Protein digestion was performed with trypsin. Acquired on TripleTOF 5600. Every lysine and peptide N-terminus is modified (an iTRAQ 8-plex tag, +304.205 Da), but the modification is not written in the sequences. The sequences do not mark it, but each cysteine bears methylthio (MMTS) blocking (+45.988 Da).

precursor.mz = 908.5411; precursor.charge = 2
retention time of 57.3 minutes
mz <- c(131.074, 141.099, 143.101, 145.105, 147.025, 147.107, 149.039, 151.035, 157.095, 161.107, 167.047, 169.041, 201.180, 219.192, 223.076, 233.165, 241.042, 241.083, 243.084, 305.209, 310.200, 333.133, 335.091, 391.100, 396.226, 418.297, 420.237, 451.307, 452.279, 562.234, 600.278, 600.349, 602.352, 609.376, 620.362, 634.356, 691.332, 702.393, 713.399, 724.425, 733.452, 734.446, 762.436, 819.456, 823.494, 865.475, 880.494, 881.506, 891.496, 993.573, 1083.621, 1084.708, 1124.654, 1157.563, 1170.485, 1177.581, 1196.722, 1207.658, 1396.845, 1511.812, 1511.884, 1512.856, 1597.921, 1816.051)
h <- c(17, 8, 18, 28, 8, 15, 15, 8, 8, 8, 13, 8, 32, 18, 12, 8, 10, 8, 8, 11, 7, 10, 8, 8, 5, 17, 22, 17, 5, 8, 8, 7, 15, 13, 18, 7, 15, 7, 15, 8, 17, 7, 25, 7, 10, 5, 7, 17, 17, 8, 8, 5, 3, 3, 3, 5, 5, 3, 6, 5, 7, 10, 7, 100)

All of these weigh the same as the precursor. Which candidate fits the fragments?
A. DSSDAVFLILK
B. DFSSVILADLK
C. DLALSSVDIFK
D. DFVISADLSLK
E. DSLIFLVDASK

Answer: E
The matched b and y ions number 2 for A, 2 for B, 3 for C, 2 for D and 11 for E.

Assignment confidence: very strong, 99%
Assigned peaks: b1 at 420.237, b3 at 620.362, b4 at 733.452, b3-H2O at 602.352, y3 at 609.376, y5 at 823.494, b6 at 993.573, y7 at 1083.621, y4 at 724.425, b5 at 880.494, y10 at 1396.845, y8 at 1196.722